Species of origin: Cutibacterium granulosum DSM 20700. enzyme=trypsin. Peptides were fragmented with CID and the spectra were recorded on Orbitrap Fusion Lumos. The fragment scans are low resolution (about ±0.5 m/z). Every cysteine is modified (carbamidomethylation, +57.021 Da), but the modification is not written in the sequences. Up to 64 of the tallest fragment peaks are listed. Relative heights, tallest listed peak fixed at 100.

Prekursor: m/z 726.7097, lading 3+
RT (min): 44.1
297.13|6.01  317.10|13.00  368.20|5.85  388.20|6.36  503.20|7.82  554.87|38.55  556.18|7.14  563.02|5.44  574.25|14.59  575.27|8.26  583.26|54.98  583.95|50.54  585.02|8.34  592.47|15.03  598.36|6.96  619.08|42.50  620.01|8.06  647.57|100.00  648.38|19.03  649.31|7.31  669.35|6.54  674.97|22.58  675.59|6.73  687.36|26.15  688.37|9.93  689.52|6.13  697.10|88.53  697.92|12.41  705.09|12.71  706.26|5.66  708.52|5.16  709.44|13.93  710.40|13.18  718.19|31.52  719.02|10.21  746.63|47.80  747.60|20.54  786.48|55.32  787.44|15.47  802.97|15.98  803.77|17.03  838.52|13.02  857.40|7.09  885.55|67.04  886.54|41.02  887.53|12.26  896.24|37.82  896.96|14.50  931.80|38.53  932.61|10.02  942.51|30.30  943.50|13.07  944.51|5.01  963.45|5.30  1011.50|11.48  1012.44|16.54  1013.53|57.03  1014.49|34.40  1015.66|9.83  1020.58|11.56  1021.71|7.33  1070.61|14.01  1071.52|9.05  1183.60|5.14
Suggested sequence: GVCADALVVGAGPGGSATAAHLAR, fairly confident, 90%
Molecular formula: C91H152N30O30S
Error: +2.8 ppm
From protein: Drug:proton antiporter (L860_00905, A0A9X5LUP1)
Protein positions: 8-31
Protein's organism: Cutibacterium granulosum
Explained peaks: b3 at 317.10, b4 at 388.20, b5 at 503.20, y12 2+ at 554.87, b6-H2O at 556.18, b6 at 574.25, y13 2+ at 583.26, y14 2+ at 619.08, y15 2+ at 647.57, b7-H2O at 669.35, y22 3+ at 674.97, b7 at 687.36, b7 iso1 at 688.37, y16 2+ at 697.10, y17 2+ at 746.63, b8 at 786.48, b8 iso1 at 787.44, y18 2+ at 802.97, y19 2+ at 838.52, a9 at 857.40, b9 at 885.55, b9 iso1 at 886.54, y20 2+ at 896.24, y21 2+ at 931.80, b10 at 942.51, b10 iso1 at 943.50, y11 or y22 2+ at 1011.50, b11 at 1013.53, b11 iso1 at 1014.49, b12 at 1070.61, b12 iso1 at 1071.52